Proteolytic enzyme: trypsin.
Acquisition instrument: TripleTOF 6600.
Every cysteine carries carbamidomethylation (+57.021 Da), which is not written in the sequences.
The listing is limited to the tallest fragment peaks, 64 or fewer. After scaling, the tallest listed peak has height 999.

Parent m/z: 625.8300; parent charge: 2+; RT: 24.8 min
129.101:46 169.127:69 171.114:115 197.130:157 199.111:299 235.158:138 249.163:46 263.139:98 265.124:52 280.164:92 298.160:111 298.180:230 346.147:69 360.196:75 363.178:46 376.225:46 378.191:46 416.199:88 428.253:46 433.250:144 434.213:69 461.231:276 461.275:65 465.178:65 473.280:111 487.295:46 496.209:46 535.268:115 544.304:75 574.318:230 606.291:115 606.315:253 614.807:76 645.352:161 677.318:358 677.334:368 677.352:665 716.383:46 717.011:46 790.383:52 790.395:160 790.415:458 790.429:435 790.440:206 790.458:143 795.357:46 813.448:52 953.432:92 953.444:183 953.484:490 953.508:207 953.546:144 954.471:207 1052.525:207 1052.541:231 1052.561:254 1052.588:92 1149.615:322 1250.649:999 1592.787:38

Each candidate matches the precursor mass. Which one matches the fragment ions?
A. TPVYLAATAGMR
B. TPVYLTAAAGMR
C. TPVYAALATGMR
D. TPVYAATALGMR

A
The b and y ion matches total 15 for A, 11 for B, 11 for C and 9 for D.

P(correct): 99%
Identified fragments: {"a2": 171.11, "b2": 199.11, "b3-H2O": 280.16, "b3": 298.18, "y3-NH3": 346.15, "int. PVY": 360.20, "y3": 363.18, "int. VYL": 376.23, "y4-H2O": 416.20, "y4": 434.21, "b4": 461.23, "int. PVYL": 473.28, "y5": 535.27, "int. PVYLA": 544.30, "b5": 574.32, "y6": 606.32, "b6": 645.35, "y7": 677.33, "b7": 716.38, "y8": 790.43, "y9": 953.48, "y10": 1052.56, "y11": 1149.62, "precursor": 1250.65}